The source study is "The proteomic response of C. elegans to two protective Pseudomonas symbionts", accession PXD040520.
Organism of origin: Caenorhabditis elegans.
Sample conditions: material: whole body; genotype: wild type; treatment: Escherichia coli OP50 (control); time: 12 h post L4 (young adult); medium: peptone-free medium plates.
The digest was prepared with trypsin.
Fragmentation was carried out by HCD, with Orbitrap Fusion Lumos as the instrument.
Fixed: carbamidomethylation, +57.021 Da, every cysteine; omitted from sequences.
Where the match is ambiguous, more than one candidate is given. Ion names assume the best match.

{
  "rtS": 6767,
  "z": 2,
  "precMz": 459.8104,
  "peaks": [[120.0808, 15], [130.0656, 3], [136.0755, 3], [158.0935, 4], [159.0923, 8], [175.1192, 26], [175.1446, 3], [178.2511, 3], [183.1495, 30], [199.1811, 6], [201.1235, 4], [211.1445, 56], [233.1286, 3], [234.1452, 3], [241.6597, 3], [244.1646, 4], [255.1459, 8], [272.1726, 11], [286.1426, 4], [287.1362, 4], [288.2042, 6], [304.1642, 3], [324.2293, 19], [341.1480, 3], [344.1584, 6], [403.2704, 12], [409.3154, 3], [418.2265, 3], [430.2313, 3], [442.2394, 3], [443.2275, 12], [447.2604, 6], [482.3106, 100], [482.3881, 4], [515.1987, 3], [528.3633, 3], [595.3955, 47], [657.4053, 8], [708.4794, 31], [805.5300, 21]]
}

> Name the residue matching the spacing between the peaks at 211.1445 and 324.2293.
The two peaks differ by 113.0848; this matches leucine or isoleucine (L/I), residue mass 113.0841.

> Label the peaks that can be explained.
y1 175.1192; y2 272.1726; y4 482.3106; y4++ 241.6597; y5 595.3955; y6 708.4794; y7 805.5300; y7++ 403.2704; b2 211.1445; b3 324.2293; y1-NH3 158.0935; y2-NH3 255.1459; a2 183.1495

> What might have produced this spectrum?
IPIIPLPR
Posterior probability: 99%

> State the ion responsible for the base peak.
Peak m/z 482.3106 -> y4: the last 4 residues (PLPR), charge 1+.

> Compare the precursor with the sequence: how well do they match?
Computed m/z 459.8104, giving 0.0 ppm error.

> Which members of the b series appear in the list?
b2 and b3.

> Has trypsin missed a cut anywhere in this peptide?
The peptide contains none.